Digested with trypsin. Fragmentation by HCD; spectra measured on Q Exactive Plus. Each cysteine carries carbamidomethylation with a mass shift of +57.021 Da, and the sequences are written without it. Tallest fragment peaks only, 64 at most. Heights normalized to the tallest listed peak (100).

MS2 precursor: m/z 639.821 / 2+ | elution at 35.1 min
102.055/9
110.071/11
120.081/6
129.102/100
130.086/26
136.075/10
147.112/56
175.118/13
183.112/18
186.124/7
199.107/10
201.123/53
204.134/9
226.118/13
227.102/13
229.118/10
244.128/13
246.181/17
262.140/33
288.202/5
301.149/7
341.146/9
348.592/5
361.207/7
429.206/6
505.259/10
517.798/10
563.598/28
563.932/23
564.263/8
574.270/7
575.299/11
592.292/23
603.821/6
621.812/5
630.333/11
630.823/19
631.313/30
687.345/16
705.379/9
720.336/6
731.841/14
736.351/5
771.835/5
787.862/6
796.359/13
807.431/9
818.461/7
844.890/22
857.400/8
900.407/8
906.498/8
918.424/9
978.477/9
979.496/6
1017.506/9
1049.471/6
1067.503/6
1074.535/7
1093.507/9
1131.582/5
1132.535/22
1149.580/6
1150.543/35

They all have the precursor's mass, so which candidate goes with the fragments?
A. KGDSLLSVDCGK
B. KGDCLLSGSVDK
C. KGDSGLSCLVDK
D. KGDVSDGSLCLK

B fits best. Match counts for b and y ions: 8 for A, 17 for B, 11 for C and 7 for D.

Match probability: 99%
Identified fragments: 129.102 (y1-18), 130.086 (y1-17), 147.112 (y1), 183.112 (internal-LS-18), 186.124 (b2), 201.123 (internal-LS), 244.128 (y2-18), 262.140 (y2), 301.149 (b3), 361.207 (y3), 505.259 (y5), 574.270 (b5), 592.292 (y6), 630.823 (p-18^2+), 631.313 (p-17^2+), 687.345 (b6), 705.379 (y7), 818.461 (y8), 900.407 (b9-18), 918.424 (b9), 978.477 (y9), 1017.506 (b10), 1093.507 (y10), 1132.535 (b11), 1150.543 (y11)